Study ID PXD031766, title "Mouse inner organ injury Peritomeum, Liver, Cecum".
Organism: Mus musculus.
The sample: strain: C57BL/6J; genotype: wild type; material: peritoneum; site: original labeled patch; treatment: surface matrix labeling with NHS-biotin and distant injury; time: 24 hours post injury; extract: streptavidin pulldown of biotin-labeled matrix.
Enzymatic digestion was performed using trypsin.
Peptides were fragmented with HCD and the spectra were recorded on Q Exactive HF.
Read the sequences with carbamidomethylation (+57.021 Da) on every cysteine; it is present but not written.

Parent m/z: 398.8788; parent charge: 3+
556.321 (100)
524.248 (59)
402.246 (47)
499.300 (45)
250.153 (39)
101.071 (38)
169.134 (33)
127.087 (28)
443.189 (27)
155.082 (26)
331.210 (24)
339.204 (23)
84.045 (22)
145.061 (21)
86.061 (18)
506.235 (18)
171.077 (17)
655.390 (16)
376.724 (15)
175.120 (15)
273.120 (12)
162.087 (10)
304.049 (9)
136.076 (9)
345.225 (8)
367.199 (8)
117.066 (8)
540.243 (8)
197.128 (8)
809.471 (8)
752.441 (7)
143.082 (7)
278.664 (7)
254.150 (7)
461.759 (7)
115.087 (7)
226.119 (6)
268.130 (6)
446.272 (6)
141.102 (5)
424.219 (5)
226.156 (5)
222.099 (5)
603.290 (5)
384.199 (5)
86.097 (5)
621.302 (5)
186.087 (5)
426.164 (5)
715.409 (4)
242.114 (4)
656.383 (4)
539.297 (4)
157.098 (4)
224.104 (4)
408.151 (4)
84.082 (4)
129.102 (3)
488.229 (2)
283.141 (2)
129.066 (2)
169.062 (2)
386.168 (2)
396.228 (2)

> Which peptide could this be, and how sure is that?
SGQP[Oxidation]GPVGPAGVR, probability 0.90

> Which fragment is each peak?
- 556.32: y6
- 402.25: y4
- 499.30: y5
- 250.15: y5(2+)
- 101.07: immonium Q
- 169.13: int(PV-CO)
- 127.09: int(GP-CO)
- 443.19: b5
- 155.08: int(GP)
- 331.21: y3
- 84.05: immonium Q-NH3
- 145.06: b2
- 171.08: int(P[Oxidation]G)
- 655.39: y7
- 376.72: y8(2+)
- 175.12: y1
- 273.12: b3
- 367.20: int(P[Oxidation]GPV)
- 117.07: a2
- 540.24: b6
- 197.13: int(PV)
- 809.47: y9
- 752.44: y8
- 143.08: int(P[Oxidation]G-CO)
- 278.66: y6(2+)
- 254.15: int(GPV)
- 461.76: y10(2+)
- 226.12: int(GPA)
- 268.13: int(P[Oxidation]GP)
- 424.22: int(P[Oxidation]GPVG)
- 621.30: b7-H2O
- 186.09: int(GQ)
- 426.16: b5-NH3
- 242.11: int(QP[Oxidation])
- 539.30: y6-NH3
- 157.10: int(VG)
- 129.10: int(VG-CO)
- 283.14: int(GPAG)
- 129.07: int(AG)
- 386.17: b4

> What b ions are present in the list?
b2, b3, b4, b5 and b6.

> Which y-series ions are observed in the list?
y1, y3, y4, y5, y6, y7, y8, y9 and y10.